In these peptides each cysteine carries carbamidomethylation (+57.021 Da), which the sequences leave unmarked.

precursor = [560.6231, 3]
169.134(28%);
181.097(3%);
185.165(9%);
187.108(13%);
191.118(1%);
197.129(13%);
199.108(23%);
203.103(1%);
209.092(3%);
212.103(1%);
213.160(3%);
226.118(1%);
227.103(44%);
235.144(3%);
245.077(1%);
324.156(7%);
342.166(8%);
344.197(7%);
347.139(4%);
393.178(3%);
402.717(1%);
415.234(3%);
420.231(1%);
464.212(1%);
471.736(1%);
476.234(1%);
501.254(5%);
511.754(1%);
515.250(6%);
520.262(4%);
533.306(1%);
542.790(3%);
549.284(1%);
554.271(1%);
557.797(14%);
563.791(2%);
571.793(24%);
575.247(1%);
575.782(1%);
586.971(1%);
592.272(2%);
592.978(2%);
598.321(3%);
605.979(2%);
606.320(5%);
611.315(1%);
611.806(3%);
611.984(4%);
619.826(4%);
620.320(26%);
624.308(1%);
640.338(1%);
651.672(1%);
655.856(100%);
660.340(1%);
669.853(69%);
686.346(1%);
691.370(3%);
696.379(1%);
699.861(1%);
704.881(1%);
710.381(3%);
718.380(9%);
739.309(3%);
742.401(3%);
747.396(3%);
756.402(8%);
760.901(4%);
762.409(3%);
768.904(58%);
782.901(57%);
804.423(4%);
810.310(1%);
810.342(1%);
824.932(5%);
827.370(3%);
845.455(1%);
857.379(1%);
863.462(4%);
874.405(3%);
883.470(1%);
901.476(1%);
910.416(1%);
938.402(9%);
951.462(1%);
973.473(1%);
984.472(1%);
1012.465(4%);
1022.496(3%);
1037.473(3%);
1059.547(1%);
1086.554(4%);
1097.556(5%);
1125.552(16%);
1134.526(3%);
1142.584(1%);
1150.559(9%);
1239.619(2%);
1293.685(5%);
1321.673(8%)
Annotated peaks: y2 = 187.108, b2 = 213.160, b7 = 804.423, b7(2+) = 402.717, b8 = 951.462, b8(2+) = 476.234, b9 = 1022.496, b9(2+) = 511.754, b10 = 1150.559, b10(2+) = 575.782, b11(2+) = 624.308, b14(2+) = 782.901, y4-18 = 415.234, b10-64 = 1086.554, a2 = 185.165
Interpretation: LVKDGYQM[Oxidation]AQPVFAP
How sure: very likely, 90%
Lower-ranked matches: n/a
Chemical formula: C77H118N18O22S; Precursor mass error: +5.1 ppm; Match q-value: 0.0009; From protein: Macrophage colony-stimulating factor 1 receptor (Csf1r, P09581); Location: 866-880; Species: Mus musculus; Measured neutral mass: 1678.847 Da

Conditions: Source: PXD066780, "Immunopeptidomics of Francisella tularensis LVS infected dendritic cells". No digest: the peptides were measured without adding a protease. Acquisition instrument: Q Exactive.